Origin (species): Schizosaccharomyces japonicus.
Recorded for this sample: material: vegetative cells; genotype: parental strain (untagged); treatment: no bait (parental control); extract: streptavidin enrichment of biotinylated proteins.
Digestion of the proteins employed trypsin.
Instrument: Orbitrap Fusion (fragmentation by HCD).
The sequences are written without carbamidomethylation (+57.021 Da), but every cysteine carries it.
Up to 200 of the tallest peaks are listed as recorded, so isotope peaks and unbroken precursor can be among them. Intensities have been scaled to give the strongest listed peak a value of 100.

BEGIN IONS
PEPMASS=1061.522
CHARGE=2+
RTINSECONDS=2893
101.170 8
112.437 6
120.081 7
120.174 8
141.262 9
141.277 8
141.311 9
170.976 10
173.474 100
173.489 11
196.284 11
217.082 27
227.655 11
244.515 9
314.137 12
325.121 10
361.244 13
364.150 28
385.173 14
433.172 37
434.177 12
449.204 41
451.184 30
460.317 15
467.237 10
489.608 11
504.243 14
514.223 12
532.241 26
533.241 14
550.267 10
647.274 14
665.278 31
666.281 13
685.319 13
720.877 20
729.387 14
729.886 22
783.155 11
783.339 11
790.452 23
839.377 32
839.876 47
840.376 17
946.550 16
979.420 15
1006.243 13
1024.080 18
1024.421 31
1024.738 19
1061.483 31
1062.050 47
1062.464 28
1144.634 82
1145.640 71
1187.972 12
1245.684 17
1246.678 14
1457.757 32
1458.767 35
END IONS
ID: SEFSVDPDTPTGVCAVVLTK [very strong]
Bond coverage: 10 of 19
Source protein: Adenosine kinase (ado1, B6JXE2)
Position in protein: 104-123
Species: Schizosaccharomyces japonicus
Measured neutral mass: 2121.029 Da
Stretches of unproven order: S1-E2, V5-D6, P7-D8, P10-T11, G12-V13, C14-V16, L18-K20
What each peak is:
361.244,y(3)+
460.317,y(4)+
790.452,y(7)+
946.550,y(9)+
1144.634,y(11)+
1245.684,y(12)+
1457.757,y(14)+
729.387,y(14)++
217.082,b(2)+
364.150,b(3)+
451.184,b(4)+
665.278,b(6)+
720.877,y(14)-NH3++
433.172,b(4)-H2O+
532.241,b(5)-H2O+
647.274,b(6)-H2O+
314.137,internal-PDT
449.204,internal-FSVD
120.081,imm. F
434.177,b(4)-H2O+ iso1
533.241,b(5)-H2O+ iso1
666.281,b(6)+ iso1
729.886,y(14)++ iso1
1145.640,y(11)+ iso1
1246.678,y(12)+ iso1
1458.767,y(14)+ iso1